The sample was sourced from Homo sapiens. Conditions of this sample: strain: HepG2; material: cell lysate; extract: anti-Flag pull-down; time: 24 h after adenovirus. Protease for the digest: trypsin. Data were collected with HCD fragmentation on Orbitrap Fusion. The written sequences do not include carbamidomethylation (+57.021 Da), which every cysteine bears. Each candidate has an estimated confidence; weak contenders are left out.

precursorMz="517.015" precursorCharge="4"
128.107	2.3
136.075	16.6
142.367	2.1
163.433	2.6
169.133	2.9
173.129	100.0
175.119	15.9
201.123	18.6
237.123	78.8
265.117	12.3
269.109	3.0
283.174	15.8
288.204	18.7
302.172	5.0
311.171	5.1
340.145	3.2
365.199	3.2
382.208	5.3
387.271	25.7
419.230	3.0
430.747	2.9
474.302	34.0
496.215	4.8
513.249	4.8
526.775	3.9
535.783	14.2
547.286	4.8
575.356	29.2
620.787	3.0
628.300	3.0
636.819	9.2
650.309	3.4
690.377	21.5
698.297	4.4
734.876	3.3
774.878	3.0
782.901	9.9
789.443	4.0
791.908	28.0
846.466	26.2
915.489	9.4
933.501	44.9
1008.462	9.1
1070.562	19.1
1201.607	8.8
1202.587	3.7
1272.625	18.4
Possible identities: {"SLTYNTIAMHSGVDTSVLR": 0.99}
Mods: none
Elemental formula: C88H145N25O30S
Calculated mass: 2064.0310 Da
Intensity explained: 85%
Bond coverage: 14 of 18
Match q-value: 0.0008
Organism: Homo sapiens
Neutral mass: 2064.031 Da
Assignments: 136.075 -> imm Y, 173.129 -> a2, 175.119 -> y1, 201.123 -> b2, 237.123 -> int(TY-CO), 265.117 -> int(TY), 288.204 -> y2, 302.172 -> b3, 340.145 -> int(AMH), 387.271 -> y3, 474.302 -> y4, 526.775 -> y10-H2O^2+, 535.783 -> y10^2+, 575.356 -> y5, 628.300 -> y12-NH3^2+, 636.819 -> y12^2+, 690.377 -> y6, 734.876 -> y14-H2O^2+, 789.443 -> y7, 791.908 -> y15-H2O^2+, 846.466 -> y8, 915.489 -> y9-H2O, 933.501 -> y9, 1070.562 -> y10, 1201.607 -> y11, 1272.625 -> y12